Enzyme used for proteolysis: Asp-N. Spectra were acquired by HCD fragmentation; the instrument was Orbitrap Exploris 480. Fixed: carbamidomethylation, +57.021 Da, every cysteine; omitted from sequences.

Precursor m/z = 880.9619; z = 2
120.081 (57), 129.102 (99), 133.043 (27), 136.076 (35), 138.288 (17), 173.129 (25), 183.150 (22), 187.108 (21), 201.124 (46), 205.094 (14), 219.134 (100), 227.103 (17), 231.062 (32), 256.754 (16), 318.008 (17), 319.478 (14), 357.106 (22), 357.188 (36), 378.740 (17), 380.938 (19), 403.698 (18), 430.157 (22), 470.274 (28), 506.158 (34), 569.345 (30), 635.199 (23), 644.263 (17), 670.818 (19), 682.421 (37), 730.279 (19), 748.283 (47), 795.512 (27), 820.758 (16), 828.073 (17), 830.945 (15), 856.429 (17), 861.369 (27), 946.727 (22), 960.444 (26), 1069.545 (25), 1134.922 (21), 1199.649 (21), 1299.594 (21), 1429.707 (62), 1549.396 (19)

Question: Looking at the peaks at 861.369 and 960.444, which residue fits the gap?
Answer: Gap of 99.075 observed, consistent with residue mass 99.068 for valine (V).

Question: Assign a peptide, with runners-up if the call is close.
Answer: DDSGMELLVNNKIISL (0.99)

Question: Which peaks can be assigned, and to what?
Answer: 219.134 (y(2)), 231.062 (b(2)), 506.158 (b(5)), 635.199 (b(6)), 748.283 (b(7)), 861.369 (b(8)), 960.444 (b(9)), 1429.707 (b(13)), 201.124 (y(2)-H2O), 357.106 (b(4)-H2O), 730.279 (b(7)-H2O), 1299.594 (b(12)-NH3), 357.188 (internal-NNK), 470.274 (internal-NNKI)

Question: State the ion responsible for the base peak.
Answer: The m/z 219.134 peak is y(2), meaning the last 2 residues (SL), charge 1+.